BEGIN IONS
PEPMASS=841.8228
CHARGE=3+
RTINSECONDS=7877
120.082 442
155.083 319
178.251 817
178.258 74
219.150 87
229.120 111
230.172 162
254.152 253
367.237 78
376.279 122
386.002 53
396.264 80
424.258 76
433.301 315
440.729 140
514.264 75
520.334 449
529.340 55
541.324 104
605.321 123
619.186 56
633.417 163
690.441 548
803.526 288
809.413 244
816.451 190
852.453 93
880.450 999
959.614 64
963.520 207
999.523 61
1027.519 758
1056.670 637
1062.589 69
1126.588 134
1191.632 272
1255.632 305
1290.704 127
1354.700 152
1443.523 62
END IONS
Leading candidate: [+229.1629]-IM[+15.9949]DFGAFVEVIPGVLGLSGK[+229.1629] (0.99)
Modifications: a TMT 6/10/11-plex tag on the N-terminus, oxidation on M2 and a TMT 6/10/11-plex tag on K20 | Theoretical neutral mass: 2522.4224 Da | Mass error: +9.6 ppm | Explained intensity: 84% | Backbone bonds with an ion: 15 of 19 | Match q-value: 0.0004 | Source protein: Polyribonucleotide nucleotidyltransferase (pnp, B8FR00) | Species: Desulfitobacterium hafniense | Observed mass: 2522.447 Da | Order taken from the database: I1-D3, F4-G5, G13-V14
Explained peaks: 120.082 -> immonium F, 155.083 -> internal-PG, 229.120 -> internal-VE, 230.172 -> intact tag, 254.152 -> internal-PGV, 367.237 -> internal-VIPG, 376.279 -> y1, 424.258 -> internal-PGVLG, 433.301 -> y2, 520.334 -> y3, 541.324 -> b3-CH4SO, 605.321 -> b3, 633.417 -> y4, 690.441 -> y5, 803.526 -> y6, 809.413 -> b5, 816.451 -> b6-CH4SO, 852.453 -> a6, 880.450 -> b6, 959.614 -> y8, 963.520 -> b7-CH4SO, 999.523 -> a7, 1027.519 -> b7, 1056.670 -> y9, 1062.589 -> b8-CH4SO, 1126.588 -> b8, 1191.632 -> b9-CH4SO, 1255.632 -> b9, 1290.704 -> b10-CH4SO, 1354.700 -> b10

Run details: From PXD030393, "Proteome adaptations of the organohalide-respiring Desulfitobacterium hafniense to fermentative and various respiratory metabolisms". This one is from Desulfitobacterium hafniense DCB-2. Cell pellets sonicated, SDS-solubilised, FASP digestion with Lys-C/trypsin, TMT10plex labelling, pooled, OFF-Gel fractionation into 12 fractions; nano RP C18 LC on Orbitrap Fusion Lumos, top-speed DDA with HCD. Experimental condition: strain: DCB-2; material: cells; extract: OFF-Gel peptide fraction; fraction: 01. Peptides were generated by digestion with trypsin. The peptide ions were fragmented by HCD; the mass spectrometer was Orbitrap Fusion Lumos.